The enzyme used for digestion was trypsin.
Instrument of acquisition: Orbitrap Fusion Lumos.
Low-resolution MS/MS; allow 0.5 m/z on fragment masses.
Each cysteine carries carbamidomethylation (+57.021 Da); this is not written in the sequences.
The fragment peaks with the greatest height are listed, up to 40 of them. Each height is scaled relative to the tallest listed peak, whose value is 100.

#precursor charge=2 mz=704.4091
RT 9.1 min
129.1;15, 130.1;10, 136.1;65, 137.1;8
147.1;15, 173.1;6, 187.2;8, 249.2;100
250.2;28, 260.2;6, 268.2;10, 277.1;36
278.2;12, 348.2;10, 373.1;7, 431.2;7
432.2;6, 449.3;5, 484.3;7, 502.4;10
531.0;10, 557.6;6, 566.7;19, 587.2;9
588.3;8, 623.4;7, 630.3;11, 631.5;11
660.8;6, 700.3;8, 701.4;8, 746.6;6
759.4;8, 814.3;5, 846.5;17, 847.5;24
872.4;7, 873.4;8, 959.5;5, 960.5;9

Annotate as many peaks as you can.
129.1 is y1-18, 147.1 is y1, 249.2 is a2, 260.2 is y2, 277.1 is b2, 348.2 is b3, 431.2 is b4-18, 449.3 is b4, 484.3 is y4-18, 502.4 is y4, 531.0 is y9^2, 630.3 is y5, 846.5 is y7, 959.5 is y8

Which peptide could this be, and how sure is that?
YIATITDKELLK
Est. probability: 0.99
Runners-up: -

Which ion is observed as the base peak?
The ion a2 gives the peak at m/z 249.2; it corresponds to the first 2 residues (YI), charge 1+, minus CO.

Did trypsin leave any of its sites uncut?
Missed cleavage count: 1; located after K8.

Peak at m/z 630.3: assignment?
m/z 630.3 is labelled y5, which refers to the last 5 residues (KELLK), charge 1+.